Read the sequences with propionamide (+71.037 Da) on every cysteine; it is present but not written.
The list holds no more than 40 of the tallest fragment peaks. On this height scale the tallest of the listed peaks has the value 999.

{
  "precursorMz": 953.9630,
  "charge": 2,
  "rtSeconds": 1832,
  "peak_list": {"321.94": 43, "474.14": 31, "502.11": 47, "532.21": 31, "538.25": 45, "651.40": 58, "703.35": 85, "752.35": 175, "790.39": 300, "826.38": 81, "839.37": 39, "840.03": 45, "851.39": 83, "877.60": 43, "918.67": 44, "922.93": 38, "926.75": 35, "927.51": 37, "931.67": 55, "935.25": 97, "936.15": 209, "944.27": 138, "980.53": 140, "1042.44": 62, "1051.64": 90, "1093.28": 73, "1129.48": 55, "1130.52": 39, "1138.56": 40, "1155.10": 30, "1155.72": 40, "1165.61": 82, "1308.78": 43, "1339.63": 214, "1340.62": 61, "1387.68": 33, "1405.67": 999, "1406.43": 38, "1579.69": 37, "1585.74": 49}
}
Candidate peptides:
1. IDVCPE[+14.0157]NAEVTLTDFR (0.90)
Modifications: methylation on E6
Formula: C82H131N21O29S
Theoretical neutral mass: 1905.9142 Da
Precursor mass error: -1.5 ppm
Matched intensity: 64%
Bond coverage: 12 of 15
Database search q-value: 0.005
Precursor neutral mass: 1905.911 Da
Residues the ladder does not order: I1-D2, T13-D14, F15-R16
Annotation: y4 = 538.25, y5 = 651.40, y6 = 752.35, y7 = 851.39, y8 = 980.53, y9 = 1051.64, y10 = 1165.61, y11 = 1308.78, y12 = 1405.67, y12^2 = 703.35, y13 = 1579.69, y13^2 = 790.39, y14^2 = 840.03, b4 = 502.11, b8 = 927.51, b10 = 1155.72, b14 = 1585.74, y12-18 = 1387.68, b7-17 = 839.37, b10-17 = 1138.56, a4 = 474.14

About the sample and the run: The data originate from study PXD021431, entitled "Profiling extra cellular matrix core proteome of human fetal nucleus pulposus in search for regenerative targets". The specimen is from Homo sapiens. Recorded for this sample: material: nucleus pulposus tissue; extract: total protein (RIPA and 2% SDS), SDS-PAGE pre-fractionated. Proteolytic enzyme: trypsin. Instrument: LTQ Orbitrap Velos; fragmentation: CID. The fragment scans are low resolution (about ±0.5 m/z).